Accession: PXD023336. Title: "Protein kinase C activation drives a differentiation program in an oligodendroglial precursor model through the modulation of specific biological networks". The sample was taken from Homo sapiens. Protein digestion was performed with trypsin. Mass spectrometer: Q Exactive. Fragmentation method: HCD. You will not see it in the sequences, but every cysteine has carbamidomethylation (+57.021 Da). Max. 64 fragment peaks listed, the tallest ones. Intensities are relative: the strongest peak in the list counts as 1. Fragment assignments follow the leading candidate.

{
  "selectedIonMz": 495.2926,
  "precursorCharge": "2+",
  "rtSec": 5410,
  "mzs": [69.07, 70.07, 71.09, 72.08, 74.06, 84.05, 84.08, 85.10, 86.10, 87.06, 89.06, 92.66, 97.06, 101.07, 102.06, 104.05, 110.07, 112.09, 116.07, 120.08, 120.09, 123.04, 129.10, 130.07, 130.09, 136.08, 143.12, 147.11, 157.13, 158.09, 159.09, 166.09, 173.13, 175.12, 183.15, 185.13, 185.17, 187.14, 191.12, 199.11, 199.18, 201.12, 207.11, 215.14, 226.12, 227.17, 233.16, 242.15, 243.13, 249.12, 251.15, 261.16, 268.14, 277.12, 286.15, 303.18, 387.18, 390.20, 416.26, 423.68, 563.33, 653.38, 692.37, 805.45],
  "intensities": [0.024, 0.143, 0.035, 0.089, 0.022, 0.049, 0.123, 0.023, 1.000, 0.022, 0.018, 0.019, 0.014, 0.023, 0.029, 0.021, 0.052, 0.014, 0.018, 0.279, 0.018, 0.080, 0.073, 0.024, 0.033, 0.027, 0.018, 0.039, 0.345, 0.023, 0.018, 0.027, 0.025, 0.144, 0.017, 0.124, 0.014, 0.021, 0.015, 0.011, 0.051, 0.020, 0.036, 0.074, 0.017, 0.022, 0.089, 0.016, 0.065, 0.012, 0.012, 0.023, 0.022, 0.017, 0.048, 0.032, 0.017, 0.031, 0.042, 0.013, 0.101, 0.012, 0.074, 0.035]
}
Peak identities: 175.12 -> y1 +R, 303.18 -> y2 +Q, 416.26 -> y3 +L, 563.33 -> y4 +F, 692.37 -> y5 +E, 805.45 -> y6 +L, 185.13 -> b2 +AL, 158.09 -> y1-NH3, 286.15 -> y2-NH3, 157.13 -> a2, 199.18 -> int. LL-CO, 215.14 -> int. LE-CO, 227.17 -> int. LL, 233.16 -> int. FL-CO, 242.15 -> int. LQ, 243.13 -> int. LE, 249.12 -> int. EF-CO, 261.16 -> int. FL, 277.12 -> int. EF, 390.20 -> int. LEF, 84.05 -> E-H2O immonium, 86.10 -> L/I immonium, 101.07 -> Q immonium, 102.06 -> E immonium, 112.09 -> R-NH3 immonium, 120.08 -> F immonium
Likeliest peptide: ALLEFLQR
Conf.: very high
Alternatives: nothing close
PTMs: none
Calculated monoisotopic mass: 988.5706 Da
Precursor mass error: +0.1 ppm
Matched intensity: 69%
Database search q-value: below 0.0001
Source protein: Rho GTPase-activating protein 18 (ARHGAP18, Q8N392)
Taxon: Homo sapiens
Measured neutral mass: 988.571 Da
Residues whose order the peaks leave open: A1-L2